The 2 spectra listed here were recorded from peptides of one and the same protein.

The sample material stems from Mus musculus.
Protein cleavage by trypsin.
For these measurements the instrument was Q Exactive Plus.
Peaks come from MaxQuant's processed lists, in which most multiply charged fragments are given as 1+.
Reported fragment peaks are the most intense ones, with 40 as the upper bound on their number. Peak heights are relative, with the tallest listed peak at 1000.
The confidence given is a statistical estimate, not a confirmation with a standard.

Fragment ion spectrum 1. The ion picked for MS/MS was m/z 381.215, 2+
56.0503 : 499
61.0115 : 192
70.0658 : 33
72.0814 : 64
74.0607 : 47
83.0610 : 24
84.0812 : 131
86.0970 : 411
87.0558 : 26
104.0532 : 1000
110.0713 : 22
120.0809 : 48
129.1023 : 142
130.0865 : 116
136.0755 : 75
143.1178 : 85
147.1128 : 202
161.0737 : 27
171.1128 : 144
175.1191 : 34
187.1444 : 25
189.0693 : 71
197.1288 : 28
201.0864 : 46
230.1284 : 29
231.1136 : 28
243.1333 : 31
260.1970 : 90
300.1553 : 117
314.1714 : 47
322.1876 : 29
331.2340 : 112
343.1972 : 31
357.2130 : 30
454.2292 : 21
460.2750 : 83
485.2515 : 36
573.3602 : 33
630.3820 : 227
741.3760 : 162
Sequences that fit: {"MGLEALK": "very strong, 99%"}
Peaks accounted for: 147.1128 = y1, 260.1970 = y2, 331.2340 = y3, 460.2750 = y4, 573.3602 = y5, 630.3820 = y6, 189.0693 = b2, 129.1023 = y1-18, 130.0865 = y1-17, 161.0737 = a2, 143.1178 = internal-GL-28, 171.1128 = internal-GL, 201.0864 = internal-EA, 243.1333 = internal-LE, 300.1553 = internal-GLE, 314.1714 = internal-LEA, 84.0812 = Imm-K-17, 86.0970 = Imm-L/I, 104.0532 = Imm-M

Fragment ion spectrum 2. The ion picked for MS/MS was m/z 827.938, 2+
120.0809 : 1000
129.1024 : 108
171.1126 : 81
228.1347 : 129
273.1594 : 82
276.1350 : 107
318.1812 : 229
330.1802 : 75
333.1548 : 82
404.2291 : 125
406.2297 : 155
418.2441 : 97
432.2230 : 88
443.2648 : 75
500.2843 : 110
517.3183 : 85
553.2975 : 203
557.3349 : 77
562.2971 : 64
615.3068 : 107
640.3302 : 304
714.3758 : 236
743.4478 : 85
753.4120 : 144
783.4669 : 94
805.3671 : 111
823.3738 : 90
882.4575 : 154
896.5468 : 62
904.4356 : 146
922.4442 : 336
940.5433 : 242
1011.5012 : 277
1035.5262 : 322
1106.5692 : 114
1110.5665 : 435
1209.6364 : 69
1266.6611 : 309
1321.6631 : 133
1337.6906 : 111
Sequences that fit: {"LGFAGVVQ(+0.98)EISFGTTK": "very strong, 99%"}
Peaks accounted for: 406.2297 = y4, 553.2975 = y5, 640.3302 = y6, 753.4120 = y7, 882.4575 = y8, 1011.5012 = y9, 1110.5665 = y10, 1209.6364 = y11, 1266.6611 = y12, 1337.6906 = y13, 171.1126 = b2, 318.1812 = b3, 129.1024 = y1-18, 228.1347 = internal-AGV, 276.1350 = internal-GFA, 333.1548 = internal-GFAG, 120.0809 = Imm-F

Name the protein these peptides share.
T-complex protein 1 subunit epsilon (Cct5, P80316).

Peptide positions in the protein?
MGLEALK (29-35), LGFAGVVQEISFGTTK (353-368).

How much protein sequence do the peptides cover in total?
23 of 541 residues; coverage 4%.